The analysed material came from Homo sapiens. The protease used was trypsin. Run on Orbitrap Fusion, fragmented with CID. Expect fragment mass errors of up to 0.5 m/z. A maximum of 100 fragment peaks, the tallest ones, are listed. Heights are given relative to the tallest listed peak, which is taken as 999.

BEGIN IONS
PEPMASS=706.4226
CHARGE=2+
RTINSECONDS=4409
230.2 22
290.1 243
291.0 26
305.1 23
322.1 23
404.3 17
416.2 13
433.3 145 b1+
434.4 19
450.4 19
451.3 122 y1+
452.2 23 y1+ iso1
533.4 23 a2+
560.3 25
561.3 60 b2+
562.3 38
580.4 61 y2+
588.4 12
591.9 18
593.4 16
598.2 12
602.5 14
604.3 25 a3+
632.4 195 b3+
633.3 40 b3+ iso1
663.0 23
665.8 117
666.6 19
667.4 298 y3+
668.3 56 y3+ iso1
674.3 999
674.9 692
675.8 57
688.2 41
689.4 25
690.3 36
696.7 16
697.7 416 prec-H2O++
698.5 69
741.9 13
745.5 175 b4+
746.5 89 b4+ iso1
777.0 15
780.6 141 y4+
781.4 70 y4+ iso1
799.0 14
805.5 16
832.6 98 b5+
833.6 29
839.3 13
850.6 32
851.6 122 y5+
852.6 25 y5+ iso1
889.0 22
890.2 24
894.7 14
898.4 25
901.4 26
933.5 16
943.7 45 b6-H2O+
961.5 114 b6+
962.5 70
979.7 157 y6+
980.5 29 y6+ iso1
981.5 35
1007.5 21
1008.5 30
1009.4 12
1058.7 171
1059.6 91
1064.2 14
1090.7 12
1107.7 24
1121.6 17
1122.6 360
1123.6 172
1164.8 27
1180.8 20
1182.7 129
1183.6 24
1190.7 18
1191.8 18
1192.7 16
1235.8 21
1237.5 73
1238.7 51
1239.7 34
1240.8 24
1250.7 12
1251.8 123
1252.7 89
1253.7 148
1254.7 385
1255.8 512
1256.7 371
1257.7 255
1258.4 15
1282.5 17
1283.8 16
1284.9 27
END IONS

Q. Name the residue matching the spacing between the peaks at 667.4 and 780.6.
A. The observed gap, 113.2, agrees with the residue mass of leucine or isoleucine (L/I), 113.1.

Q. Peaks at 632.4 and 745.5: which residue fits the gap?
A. Measured gap 113.1 versus residue mass 113.1: a match to leucine or isoleucine (L/I).

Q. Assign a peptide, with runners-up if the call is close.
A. (tmtpro)-QQAISEK(tmtpro), near certain, 99%